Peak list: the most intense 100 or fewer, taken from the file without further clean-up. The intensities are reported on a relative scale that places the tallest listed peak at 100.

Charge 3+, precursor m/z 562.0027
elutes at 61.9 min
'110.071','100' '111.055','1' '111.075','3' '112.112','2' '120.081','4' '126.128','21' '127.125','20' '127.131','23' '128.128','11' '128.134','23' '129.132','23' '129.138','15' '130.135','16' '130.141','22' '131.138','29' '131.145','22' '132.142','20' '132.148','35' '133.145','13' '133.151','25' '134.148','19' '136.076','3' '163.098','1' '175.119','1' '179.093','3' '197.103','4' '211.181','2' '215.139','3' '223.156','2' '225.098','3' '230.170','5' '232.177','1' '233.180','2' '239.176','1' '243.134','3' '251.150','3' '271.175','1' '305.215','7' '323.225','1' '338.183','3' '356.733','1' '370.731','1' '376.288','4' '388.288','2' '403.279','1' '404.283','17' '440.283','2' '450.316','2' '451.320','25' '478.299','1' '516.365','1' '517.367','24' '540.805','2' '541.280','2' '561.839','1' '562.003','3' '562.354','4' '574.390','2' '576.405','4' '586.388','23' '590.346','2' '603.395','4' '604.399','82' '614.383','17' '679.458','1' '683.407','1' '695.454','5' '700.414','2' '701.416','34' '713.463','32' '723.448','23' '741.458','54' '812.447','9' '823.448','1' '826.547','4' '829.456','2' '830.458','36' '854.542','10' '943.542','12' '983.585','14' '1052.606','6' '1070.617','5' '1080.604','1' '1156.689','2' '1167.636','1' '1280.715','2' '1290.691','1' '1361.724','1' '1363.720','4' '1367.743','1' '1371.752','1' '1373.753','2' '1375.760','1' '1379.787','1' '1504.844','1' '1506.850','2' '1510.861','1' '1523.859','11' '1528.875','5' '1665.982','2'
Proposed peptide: [+304.2071]-LVSDWNTLK[+304.2071], 0.60 / [+304.2071]-VLSDWNTLK[+304.2071], 0.10 / another sequence or form, 0.30
These differ by one swap of neighbours.
Precursor neutral mass: 1682.986 Da
Marked peaks under the best match: 604.40 = b3, 132.15 = reporter, 701.42 = b4-H2O, 131.14 = reporter, 451.32 = y1, 133.15 = reporter, 517.37 = b2, 128.13 = reporter, 586.39 = b3-H2O, 129.13 = reporter, 127.13 = reporter, 130.14 = reporter, 131.15 = reporter, 126.13 = reporter, 127.13 = reporter, 132.14 = reporter, 134.15 = reporter, 130.14 = reporter, 129.14 = reporter, 133.15 = reporter, 128.13 = reporter, 305.22 = whole tag, 576.41 = a3, 562.00 = precursor+++, 540.81 = y6++, 1167.64 = y7, 1080.60 = y6

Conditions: Taxon: Rattus norvegicus. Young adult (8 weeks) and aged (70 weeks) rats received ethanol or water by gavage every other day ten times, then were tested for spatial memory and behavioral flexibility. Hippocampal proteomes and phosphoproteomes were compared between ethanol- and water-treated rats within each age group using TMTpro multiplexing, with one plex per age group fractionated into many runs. The sample: material: hippocampus; time: young adult (8 weeks old at start); tmt mix: ethanol gavage and water gavage rats; fraction: 12. The proteins had been digested by trypsin. MS used: Q Exactive HF.